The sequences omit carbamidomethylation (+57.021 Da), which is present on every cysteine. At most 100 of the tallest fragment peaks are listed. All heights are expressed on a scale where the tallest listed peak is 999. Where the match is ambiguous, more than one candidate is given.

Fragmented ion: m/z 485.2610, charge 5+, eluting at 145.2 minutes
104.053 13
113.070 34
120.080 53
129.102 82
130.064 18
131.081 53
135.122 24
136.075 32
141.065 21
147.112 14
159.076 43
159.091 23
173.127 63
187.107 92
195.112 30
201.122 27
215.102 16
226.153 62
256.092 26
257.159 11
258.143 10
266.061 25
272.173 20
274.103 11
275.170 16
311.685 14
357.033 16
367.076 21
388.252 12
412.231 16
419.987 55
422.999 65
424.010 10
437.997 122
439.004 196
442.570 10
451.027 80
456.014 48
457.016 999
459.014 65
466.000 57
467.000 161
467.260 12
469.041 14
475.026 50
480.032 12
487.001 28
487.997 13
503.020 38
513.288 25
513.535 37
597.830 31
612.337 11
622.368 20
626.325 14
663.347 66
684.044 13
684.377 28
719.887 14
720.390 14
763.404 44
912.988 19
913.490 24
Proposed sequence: GTDVPKWISIMTERSVPHLQK (fairly high)
Formula: C108H176N30O31S | Monoisotopic mass: 2421.2838 Da | Bonds covered: 12 of 20 | Residues the ladder does not order: G1-T2, P5-K6, W7-I8, T12-V16, P17-H18
Assignments: 104.053: immonium M | 129.102: y1-18 | 131.081: a2 | 141.065: b2-18 | 147.112: y1 | 159.076: b2 | 159.091: immonium W | 256.092: b3-18 | 257.159: y2-18 | 258.143: y2-17 | 274.103: b3 | 275.170: y2 | 311.685: y5^2 | 388.252: y3 | 442.570: y11^3 | 597.830: y10^2 | 622.368: y5 | 663.347: y11^2 | 684.044: y17^3 | 684.377: y17^3 isotope | 719.887: y12^2 | 720.390: y12^2 isotope | 763.404: y13^2 | 912.988: y15^2 | 913.490: y15^2 isotope

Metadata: This sample is of Homo sapiens origin. Proteomic profiling of the brain-metastatic breast cancer cell line 231-BR, looking for biomarkers and therapeutic targets of brain metastasis. The runs appear to be fractions or samples (S1-S4) with replicate injections. Q-Exactive Plus LC-MS/MS proteomics of cell lysate; S1-S4 are fractions or sample sets, with 'Neg' and 'Pos' probably denoting set labels. Enzyme used for proteolysis: trypsin. Ions fragmented via HCD.